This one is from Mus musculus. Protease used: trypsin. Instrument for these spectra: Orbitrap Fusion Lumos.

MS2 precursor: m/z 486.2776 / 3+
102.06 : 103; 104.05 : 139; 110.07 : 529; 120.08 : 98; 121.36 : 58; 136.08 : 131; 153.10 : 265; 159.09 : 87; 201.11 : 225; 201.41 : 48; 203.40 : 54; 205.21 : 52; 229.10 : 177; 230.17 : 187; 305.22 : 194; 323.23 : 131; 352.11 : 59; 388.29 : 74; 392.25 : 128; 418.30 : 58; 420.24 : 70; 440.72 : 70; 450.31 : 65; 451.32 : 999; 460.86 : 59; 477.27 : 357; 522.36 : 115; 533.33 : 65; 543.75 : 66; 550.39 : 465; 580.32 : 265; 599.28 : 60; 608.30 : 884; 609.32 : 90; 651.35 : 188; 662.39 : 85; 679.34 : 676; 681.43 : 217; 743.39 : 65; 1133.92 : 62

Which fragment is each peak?
mz,ion
104.05,imm(M)
201.11,internal PM-28
229.10,internal PM
305.22,cleaved tag
392.25,a1
420.24,b1
451.32,y1
477.27,b2
550.39,y2
580.32,a3
608.30,b3
651.35,a4
679.34,b4
681.43,y3

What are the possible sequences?
[+304.2071]-DGMAPMVK[+304.2071]
Probability correct: 99%